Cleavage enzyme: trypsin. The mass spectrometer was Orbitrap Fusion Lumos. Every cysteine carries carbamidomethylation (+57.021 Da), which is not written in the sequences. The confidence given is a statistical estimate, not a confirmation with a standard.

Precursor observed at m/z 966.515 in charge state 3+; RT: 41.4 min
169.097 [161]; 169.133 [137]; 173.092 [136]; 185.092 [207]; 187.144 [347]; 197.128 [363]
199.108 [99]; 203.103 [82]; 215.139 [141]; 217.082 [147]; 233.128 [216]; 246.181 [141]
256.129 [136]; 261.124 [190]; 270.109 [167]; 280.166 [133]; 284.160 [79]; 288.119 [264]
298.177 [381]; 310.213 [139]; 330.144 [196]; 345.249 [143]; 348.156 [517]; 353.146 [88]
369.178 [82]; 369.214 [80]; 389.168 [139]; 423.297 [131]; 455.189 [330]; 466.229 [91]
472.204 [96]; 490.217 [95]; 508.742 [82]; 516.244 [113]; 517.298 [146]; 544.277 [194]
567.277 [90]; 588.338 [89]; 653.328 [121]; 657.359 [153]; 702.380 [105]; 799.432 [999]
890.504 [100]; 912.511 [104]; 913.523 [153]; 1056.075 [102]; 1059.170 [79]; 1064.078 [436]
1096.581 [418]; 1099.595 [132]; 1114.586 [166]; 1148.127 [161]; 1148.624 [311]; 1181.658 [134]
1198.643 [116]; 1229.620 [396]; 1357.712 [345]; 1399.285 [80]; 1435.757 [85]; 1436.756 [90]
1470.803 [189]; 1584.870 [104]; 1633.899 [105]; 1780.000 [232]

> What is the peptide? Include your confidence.
1. ITTADTPAPYSPVLLKDW(+15.99)LPNAGDVVK (prob. 0.90)

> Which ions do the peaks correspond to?
- 169.097: internal PA
- 173.092: internal TA
- 185.092: internal SP
- 187.144: a2
- 197.128: b2-H2O
- 199.108: internal TP
- 203.103: internal TT
- 215.139: b2
- 217.082: internal DT
- 233.128: internal PY-CO
- 246.181: y2
- 261.124: internal PY
- 270.109: internal TAD-H2O
- 284.160: internal SPV
- 288.119: internal TAD
- 298.177: b3-H2O
- 310.213: internal PVL
- 330.144: internal PYS-H2O
- 345.249: y3
- 348.156: internal PYS
- 369.214: b4-H2O
- 389.168: internal TTAD
- 423.297: internal PVLL
- 455.189: internal PNAGD
- 516.244: internal PAPYS
- 517.298: y5
- 544.277: internal PYSPV
- 588.338: y6
- 657.359: internal PYSPVL
- 702.380: y7
- 799.432: y8
- 890.504: y16++
- 912.511: y9
- 1064.078: y19++
- 1096.581: y10-H2O
- 1099.595: y20++
- 1114.586: y10
- 1148.127: y21++
- 1148.624: y21++ isotope
- 1198.643: y22++
- 1229.620: y11
- 1357.712: y12
- 1470.803: y13
- 1780.000: y16